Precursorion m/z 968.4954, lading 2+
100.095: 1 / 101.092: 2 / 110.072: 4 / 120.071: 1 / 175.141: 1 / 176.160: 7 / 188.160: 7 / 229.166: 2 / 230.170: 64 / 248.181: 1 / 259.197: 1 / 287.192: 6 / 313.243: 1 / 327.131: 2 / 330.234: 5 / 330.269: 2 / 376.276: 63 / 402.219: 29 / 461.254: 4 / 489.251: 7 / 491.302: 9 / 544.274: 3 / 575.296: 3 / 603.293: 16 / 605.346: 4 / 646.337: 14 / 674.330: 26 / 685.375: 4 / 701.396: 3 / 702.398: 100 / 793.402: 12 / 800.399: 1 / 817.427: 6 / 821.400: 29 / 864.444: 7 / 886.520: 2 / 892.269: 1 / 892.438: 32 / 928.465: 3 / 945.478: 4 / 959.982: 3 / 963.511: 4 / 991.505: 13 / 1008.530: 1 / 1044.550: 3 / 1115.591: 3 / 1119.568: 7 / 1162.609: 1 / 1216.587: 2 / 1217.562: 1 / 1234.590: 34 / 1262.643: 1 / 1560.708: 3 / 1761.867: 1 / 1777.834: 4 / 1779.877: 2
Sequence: (tmt)-GDSGGAFAVQDPNDK(tmt) (very strong, 99%)
PTMs: a TMT 6/10/11-plex tag on the N-terminus and a TMT 6/10/11-plex tag on K15 | Elemental formula: C77[13C]8H132N20[15N]2O29 | Monoisotopic mass: 1934.9740 Da | Explained intensity: 90% | Cleavages seen: 13 of 14 | Order taken from the database: none
Fragment annotation: 376.28 is y1 +K(tmt) | 491.30 is y2 +D | 605.35 is y3 +N | 702.40 is y4 +P | 817.43 is y5 +D | 945.48 is y6 +Q | 1044.55 is y7 +V | 1115.59 is y8 +A | 287.19 is b1 +(tmt)-G | 402.22 is b2 +D | 489.25 is b3 +S | 603.29 is b5 +GG | 674.33 is b6 +A | 821.40 is b7 +F | 892.44 is b8 +A | 991.51 is b9 +V | 1119.57 is b10 +Q | 1234.59 is b11 +D | 1560.71 is b14 +PND | 685.38 is y4-NH3 | 800.40 is y5-NH3 | 928.47 is y6-NH3 | 1216.59 is b11-H2O | 1217.56 is b11-NH3 | 259.20 is a1 | 461.25 is a3 | 575.30 is a5 | 646.34 is a6 | 793.40 is a7 | 864.44 is a8 | 963.51 is a9 | 959.98 is precursor-NH3++ | 327.13 is DPN internal | 230.17 is intact tag

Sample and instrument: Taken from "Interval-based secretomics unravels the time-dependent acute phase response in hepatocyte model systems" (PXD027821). Sample species: Homo sapiens. The peptides come from proteins digested with trypsin. The instrument was Q Exactive.